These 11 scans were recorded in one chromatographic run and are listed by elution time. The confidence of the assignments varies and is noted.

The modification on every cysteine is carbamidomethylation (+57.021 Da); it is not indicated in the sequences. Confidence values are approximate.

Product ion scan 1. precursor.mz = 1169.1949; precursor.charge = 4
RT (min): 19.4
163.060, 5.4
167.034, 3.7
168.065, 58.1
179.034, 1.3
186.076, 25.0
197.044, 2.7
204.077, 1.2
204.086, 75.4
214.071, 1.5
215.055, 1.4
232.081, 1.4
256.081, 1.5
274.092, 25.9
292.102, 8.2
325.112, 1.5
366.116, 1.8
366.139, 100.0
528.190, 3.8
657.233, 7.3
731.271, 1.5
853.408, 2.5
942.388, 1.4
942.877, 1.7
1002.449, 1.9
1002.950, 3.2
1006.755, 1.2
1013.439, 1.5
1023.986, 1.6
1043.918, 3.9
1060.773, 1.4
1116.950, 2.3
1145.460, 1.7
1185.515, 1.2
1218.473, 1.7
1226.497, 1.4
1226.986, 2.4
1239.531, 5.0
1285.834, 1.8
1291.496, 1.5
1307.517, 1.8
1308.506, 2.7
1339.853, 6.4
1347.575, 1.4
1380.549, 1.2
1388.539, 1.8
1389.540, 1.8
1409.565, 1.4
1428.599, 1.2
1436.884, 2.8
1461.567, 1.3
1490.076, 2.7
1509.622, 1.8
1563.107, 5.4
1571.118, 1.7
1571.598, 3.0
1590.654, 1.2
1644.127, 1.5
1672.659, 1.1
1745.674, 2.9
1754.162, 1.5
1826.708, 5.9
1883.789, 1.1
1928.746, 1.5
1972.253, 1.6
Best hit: GPN[Glycan:HexNAc6Hex7Fuc1NeuAc1]CSEPECPGNCHLR, highly likely, 90%
PTMs: an N-glycan of composition HexNAc6Hex7Fuc1NeuAc1 on N3 | Chemical formula: C180H289N33O104S3 | Observed mass: 4672.750 Da | Residues the ladder does not order: P2-E6, P7-E8, P10-R16
Fragment ions:
ion	m/z
y7+	853.408
y8+ +C	1013.439
y10+ +PE	1239.531
y15+	1826.708
oxonium HexNAc-2H2O	168.065
oxonium HexNAc-H2O	186.076
oxonium HexNAc	204.086
oxonium NeuAc-H2O	274.092
oxonium NeuAc	292.102
oxonium HexHexNAc	366.139
oxonium Hex2HexNAc	528.190
oxonium HexHexNAcNeuAc	657.233
Y0++	942.388
Y1++	1043.918
Y1+Fuc++	1116.950
Y2++	1145.460
Y2+Fuc++	1218.473
Y3++	1226.497
Y4++	1307.517
Y5++	1388.539
Y0+	1883.789

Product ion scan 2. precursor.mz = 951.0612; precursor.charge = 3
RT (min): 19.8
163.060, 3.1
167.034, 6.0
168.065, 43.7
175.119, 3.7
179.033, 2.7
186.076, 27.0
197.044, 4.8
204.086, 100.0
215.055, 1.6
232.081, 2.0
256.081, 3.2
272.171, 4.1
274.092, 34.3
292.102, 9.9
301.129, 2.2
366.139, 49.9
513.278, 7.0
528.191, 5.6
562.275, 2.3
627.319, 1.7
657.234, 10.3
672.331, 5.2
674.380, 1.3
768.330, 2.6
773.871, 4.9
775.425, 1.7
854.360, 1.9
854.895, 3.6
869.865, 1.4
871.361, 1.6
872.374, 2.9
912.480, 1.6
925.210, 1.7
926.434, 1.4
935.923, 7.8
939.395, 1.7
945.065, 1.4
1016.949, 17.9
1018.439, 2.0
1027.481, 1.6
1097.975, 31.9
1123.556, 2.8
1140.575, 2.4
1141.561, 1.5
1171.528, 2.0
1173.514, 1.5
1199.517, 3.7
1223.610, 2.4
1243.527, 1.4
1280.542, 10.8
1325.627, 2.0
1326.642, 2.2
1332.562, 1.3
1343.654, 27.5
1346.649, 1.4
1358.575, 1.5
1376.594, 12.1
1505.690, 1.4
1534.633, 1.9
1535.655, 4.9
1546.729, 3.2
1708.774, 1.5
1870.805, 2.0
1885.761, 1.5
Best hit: NN[Glycan:HexNAc3Hex5NeuAc1]HTASILDR, highly likely, 90%
PTMs: an N-glycan of composition HexNAc3Hex5NeuAc1 on N2 | Chemical formula: C111H183N21O65 | Observed mass: 2850.162 Da | Residues the ladder does not order: A5-D9
Fragment ions:
ion	m/z
y1+ +R	175.119
y6+	674.380
y7+ +T	775.425
y8+ +H	912.480
oxonium HexNAc-2H2O	168.065
oxonium HexNAc-H2O	186.076
oxonium HexNAc	204.086
oxonium NeuAc-H2O	274.092
oxonium NeuAc	292.102
oxonium HexHexNAc	366.139
oxonium Hex2HexNAc	528.191
oxonium HexHexNAcNeuAc	657.234
Y1++	672.331
Y2++	773.871
Y3++	854.895
Y4++	935.923
Y5++	1016.949
Y0+	1140.575
Y1+	1343.654
Y2+	1546.729
Y3+	1708.774
Y4+	1870.805

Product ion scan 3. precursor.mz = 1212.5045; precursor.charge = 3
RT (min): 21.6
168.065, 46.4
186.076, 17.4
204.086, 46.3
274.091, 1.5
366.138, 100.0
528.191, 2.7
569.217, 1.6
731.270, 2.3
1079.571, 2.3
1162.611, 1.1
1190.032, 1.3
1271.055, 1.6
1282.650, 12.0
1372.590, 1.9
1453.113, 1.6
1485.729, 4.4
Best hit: not identified
Observed mass: 3634.492 Da

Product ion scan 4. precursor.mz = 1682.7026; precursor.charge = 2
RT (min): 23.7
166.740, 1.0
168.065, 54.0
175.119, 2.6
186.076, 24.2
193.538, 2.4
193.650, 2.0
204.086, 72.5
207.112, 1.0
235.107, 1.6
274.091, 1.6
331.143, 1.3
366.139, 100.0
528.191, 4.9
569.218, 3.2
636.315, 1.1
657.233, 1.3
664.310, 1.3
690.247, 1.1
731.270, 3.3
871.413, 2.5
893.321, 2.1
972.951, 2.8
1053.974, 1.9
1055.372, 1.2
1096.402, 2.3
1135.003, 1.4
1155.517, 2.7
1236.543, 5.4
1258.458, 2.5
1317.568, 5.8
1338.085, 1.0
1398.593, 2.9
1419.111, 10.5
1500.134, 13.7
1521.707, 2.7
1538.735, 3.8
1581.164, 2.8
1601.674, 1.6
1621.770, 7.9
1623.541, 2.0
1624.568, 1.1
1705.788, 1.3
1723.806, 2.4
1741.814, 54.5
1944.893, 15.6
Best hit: AYVCGIQNSVSAN[Glycan:HexNAc5Hex5]R, highly likely, 90%
PTMs: an N-glycan of composition HexNAc5Hex5 on N13 | Chemical formula: C133H218N26O72S | Observed mass: 3363.391 Da | Residues the ladder does not order: A1-Y2, V3-I6, Q7-N13
Fragment ions:
ion	m/z
y1+ +R	175.119
b2+ +AY	235.107
b6+	664.310
a2+	207.112
a6+	636.315
oxonium HexNAc-2H2O	168.065
oxonium HexNAc-H2O	186.076
oxonium HexNAc	204.086
oxonium HexHexNAc	366.139
oxonium Hex2HexNAc	528.191
Y1++	871.413
Y2++	972.951
Y3++	1053.974
Y4++	1135.003
Y0+	1538.735
Y1+	1741.814
Y2+	1944.893
int CGI	331.143

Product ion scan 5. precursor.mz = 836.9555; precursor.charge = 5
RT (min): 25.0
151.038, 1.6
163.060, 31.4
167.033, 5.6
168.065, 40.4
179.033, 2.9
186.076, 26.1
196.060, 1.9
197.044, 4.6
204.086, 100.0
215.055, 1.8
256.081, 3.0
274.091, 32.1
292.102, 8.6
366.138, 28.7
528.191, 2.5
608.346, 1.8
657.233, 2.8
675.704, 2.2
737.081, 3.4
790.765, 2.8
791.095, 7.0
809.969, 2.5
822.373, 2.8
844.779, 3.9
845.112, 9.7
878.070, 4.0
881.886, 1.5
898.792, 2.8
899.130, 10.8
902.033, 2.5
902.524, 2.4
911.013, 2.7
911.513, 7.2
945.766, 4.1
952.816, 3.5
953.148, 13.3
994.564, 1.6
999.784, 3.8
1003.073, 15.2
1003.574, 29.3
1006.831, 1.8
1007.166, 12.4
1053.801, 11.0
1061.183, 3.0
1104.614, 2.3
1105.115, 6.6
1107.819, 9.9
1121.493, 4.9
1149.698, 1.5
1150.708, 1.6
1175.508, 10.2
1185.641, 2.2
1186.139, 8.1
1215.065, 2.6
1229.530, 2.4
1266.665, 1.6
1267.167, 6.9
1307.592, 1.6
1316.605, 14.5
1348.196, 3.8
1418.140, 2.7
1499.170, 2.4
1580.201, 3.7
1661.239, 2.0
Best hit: none found
Observed mass: 4179.741 Da

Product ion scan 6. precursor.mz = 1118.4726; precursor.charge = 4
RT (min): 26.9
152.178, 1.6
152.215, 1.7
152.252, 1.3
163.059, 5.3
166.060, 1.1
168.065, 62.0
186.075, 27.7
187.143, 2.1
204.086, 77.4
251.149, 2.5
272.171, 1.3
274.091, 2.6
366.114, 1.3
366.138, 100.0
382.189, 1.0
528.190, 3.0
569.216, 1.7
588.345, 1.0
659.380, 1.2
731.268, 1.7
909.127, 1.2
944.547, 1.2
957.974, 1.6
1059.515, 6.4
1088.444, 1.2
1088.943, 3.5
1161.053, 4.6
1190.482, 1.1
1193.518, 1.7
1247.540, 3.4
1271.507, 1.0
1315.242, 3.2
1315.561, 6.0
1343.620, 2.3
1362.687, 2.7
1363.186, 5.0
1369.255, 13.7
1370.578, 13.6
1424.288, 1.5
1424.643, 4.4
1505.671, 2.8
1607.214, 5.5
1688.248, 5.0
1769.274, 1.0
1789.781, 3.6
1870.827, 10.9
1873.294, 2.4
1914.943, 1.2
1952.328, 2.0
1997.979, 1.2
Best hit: IHMDCSN[Glycan:HexNAc7Hex7]LTALATSKPR, highly likely, 90%
PTMs: an N-glycan of composition HexNAc7Hex7 on N7 | Chemical formula: C177H296N32O96S2 | Observed mass: 4469.861 Da | Residues the ladder does not order: I1-H2, D4-L8, T9-L11, T13-K15, P16-R17
Fragment ions:
ion	m/z
y2+ +PR	272.171
y5+ +TSK	588.345
y6+ +A	659.380
y9+ +TAL	944.547
b2+ +IH	251.149
b3+ +M	382.189
oxonium HexNAc-2H2O	168.065
oxonium HexNAc-H2O	186.075
oxonium HexNAc	204.086
oxonium HexHexNAc	366.138
oxonium Hex2HexNAc	528.190
Y0++	957.974
Y1++	1059.515
Y2++	1161.053
Y0+	1914.943

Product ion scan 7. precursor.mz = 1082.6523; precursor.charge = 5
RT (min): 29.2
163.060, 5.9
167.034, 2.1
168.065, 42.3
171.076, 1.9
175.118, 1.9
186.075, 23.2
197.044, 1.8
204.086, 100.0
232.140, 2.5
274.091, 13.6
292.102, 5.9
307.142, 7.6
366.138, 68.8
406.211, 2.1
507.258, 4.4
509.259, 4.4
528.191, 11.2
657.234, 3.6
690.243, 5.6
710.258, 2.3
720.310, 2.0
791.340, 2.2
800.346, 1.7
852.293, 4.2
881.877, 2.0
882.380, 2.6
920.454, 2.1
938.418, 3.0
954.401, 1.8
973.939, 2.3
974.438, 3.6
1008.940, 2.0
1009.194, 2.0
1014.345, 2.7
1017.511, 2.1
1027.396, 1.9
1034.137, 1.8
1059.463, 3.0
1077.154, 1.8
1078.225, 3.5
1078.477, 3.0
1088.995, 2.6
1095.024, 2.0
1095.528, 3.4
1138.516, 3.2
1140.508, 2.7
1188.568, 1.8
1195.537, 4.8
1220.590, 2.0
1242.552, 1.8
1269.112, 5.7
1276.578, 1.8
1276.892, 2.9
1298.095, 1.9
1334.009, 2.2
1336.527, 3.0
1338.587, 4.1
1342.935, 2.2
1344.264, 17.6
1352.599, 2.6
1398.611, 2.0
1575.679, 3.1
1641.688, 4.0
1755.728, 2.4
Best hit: unidentified
Observed mass: 5408.225 Da

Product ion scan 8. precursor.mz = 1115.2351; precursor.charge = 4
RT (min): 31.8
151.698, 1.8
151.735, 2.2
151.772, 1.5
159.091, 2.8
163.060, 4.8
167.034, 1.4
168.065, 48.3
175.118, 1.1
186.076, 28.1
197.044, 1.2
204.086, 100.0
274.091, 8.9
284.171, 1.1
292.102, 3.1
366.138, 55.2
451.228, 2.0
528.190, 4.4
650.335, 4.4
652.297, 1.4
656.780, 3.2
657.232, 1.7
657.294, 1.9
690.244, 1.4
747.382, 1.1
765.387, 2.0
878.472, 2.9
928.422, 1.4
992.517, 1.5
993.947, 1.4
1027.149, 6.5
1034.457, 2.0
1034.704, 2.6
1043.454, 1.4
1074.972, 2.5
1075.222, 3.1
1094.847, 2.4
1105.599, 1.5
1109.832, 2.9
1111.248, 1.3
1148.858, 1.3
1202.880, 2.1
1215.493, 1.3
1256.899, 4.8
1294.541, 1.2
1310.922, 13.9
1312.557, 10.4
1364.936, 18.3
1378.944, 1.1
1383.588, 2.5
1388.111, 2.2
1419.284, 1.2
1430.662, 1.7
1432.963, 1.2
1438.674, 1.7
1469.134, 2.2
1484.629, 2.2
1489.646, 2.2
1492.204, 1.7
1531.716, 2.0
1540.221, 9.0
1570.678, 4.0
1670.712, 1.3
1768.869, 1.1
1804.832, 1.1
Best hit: AEIHGGSLINLTWTAPGDDYDHGTAHK carrying about 1582 Da of N-glycan of unsettled composition, highly likely, 90%
Observed mass: 4456.911 Da
Fragment ions:
ion	m/z
y2+ +HK	284.171
y6+	650.335
y8+ +YD	928.422
y9+ +D	1043.454
y11+ +GD	1215.493
y12+ +P	1312.557
y12++	656.780
y13+ +A	1383.588
y14+ +T	1484.629
y15+ +W	1670.712
b4+	451.228
b7+ +GGS	652.297
b8+ +L	765.387
b9+ +I	878.472
b10+ +N	992.517
b11+ +L	1105.599
b14++ +TWT	747.382
y12-H2O+	1294.541
oxonium HexNAc-2H2O	168.065
oxonium HexNAc-H2O	186.076
oxonium HexNAc	204.086
oxonium HexHexNAc	366.138
oxonium Hex2HexNAc	528.190
Y1+++	1027.149
Y2+++	1094.847
Y3+++	1148.858
Y4+++	1202.880
Y5+++	1256.899
Y0++	1438.674
Y1++	1540.221
W immonium	159.091

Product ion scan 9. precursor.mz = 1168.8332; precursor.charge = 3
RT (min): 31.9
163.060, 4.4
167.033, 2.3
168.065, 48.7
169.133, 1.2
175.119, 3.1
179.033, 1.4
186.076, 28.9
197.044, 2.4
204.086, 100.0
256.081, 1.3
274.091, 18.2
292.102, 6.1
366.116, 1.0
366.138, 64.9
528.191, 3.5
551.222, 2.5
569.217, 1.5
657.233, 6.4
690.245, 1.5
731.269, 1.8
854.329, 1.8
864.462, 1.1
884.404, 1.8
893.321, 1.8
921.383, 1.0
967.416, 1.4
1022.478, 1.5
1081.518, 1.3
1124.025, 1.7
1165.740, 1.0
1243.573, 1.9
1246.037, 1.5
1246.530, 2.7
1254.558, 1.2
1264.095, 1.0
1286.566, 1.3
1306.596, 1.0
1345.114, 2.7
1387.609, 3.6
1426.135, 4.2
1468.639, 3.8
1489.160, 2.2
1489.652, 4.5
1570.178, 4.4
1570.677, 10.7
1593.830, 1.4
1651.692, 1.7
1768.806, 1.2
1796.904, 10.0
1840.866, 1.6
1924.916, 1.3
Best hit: YLPVNSSLLTSDCSER plus an N-glycan near 1664 Da; its composition is open, highly likely, 90%
Observed mass: 3503.478 Da
Fragment ions:
ion	m/z
y1+ +R	175.119
y4+ +CSE	551.222
y7+ +TSD	854.329
y8+ +L	967.416
y11+ +SSL	1254.558
oxonium HexNAc-2H2O	168.065
oxonium HexNAc-H2O	186.076
oxonium HexNAc	204.086
oxonium HexHexNAc	366.138
oxonium Hex2HexNAc	528.191
Y1++	1022.478
Y2++	1124.025
Y0+	1840.866

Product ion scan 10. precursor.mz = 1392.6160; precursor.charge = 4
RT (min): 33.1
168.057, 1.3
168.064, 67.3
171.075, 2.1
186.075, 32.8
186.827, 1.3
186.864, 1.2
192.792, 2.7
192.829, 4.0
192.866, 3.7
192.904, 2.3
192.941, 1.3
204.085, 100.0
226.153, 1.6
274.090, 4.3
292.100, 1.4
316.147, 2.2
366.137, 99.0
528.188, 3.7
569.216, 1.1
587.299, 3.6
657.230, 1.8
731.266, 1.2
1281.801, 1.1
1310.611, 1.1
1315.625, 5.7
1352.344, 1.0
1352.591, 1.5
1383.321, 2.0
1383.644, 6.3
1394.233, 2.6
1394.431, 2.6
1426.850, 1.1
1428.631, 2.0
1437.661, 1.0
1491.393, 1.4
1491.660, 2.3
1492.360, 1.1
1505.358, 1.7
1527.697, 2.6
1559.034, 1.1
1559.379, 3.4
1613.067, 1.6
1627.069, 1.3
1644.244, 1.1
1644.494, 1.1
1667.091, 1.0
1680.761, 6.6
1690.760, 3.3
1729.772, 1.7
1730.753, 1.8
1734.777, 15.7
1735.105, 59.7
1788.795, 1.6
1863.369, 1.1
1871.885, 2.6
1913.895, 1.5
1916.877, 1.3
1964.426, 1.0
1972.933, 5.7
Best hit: no peptide assigned
Observed mass: 5566.435 Da

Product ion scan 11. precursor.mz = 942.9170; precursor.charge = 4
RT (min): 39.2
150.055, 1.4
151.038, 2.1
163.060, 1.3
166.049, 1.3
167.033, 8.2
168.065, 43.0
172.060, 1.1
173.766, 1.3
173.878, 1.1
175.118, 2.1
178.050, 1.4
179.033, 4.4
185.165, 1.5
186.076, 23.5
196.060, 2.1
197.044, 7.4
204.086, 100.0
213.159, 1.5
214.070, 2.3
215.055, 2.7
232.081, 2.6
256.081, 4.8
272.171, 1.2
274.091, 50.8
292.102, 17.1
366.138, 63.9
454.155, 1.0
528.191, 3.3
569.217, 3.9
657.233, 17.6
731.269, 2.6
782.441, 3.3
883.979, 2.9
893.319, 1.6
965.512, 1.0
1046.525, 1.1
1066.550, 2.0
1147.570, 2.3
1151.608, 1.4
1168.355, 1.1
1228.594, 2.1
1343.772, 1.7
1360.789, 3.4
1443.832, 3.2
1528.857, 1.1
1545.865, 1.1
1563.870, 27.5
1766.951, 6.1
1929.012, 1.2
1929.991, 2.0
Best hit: no confident match
Observed mass: 3767.639 Da

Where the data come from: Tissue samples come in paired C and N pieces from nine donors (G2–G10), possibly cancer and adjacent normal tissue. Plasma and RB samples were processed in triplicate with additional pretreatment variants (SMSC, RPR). Digestion protease: trypsin. Fragmentation = HCD.